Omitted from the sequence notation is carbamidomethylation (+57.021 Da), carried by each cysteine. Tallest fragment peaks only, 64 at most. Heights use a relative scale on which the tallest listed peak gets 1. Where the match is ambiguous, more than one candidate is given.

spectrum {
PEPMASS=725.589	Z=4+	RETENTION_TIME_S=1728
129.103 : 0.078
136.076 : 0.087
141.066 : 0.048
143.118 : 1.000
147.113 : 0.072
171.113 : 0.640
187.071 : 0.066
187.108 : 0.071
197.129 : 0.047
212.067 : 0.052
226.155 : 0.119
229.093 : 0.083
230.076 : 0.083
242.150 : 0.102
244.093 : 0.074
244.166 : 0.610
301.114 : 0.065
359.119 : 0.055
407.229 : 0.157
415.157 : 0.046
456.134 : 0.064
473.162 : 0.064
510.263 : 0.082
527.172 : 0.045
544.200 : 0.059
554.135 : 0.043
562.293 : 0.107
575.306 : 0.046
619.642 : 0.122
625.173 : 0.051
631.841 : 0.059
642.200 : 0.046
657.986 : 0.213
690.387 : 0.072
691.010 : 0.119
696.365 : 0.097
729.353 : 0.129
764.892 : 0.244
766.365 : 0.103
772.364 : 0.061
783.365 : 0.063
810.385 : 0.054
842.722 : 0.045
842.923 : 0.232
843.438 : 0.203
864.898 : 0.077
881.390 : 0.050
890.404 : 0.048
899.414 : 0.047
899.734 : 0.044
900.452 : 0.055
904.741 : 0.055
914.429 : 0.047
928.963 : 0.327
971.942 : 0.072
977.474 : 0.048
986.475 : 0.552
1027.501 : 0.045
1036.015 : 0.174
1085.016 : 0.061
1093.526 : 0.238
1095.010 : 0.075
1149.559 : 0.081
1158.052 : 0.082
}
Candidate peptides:
#1 AVADNNEDVDGDGVHEITSRDSPVYPK | 99%
PTMs: none
Chemical formula: C121H187N35O48
Calculated mass: 2898.3268 Da
Share of listed intensity explained: 79%
Cleavages seen: 18 of 26
Neutral mass: 2898.327 Da
Order taken from the database: A1-V2, D4-N5, G13-V14, T18-D21, S22-V24
Matched peaks:
- 143.118: a_2
- 171.113: b_2
- 244.166: y_2
- 986.475: y_18²⁺
- 928.963: y_17²⁺
- 764.892: y_13²⁺
- 1093.526: y_20²⁺
- 657.986: y_18³⁺
- 1036.015: y_19²⁺
- 407.229: y_3
- 729.353: y_20³⁺
- 619.642: y_17³⁺
- 691.010: y_19³⁺
- 226.155: y_2-H2O
- 562.293: y_15³⁺
- 242.150: b_3
- 696.365: y_12²⁺
- 136.076: Y immonium
- 230.076: int DN
- 229.093: int NN
- 1158.052: y_21²⁺
- 510.263: y_13³⁺
- 129.103: y_1-H2O
- 244.093: int NE
- 147.113: y_1
- 690.387: y_6
- 187.071: int AD
- 301.114: int ADN
- 473.162: int DNNE
- 1085.016: y_20-NH3²⁺
- 772.364: y_21³⁺
- 631.841: y_11²⁺
- 900.452: y_16²⁺
- 359.119: int NED
- 810.385: y_22³⁺
- 977.474: y_18-H2O²⁺
- 197.129: int PV
- 575.306: y_10²⁺
- 415.157: int ADNN
- 1027.501: y_19-NH3²⁺

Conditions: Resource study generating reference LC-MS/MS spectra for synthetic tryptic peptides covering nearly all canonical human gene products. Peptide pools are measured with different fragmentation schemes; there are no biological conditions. Recorded for this sample: run type: standard. Fragmentation by HCD. Source: synthetic peptides.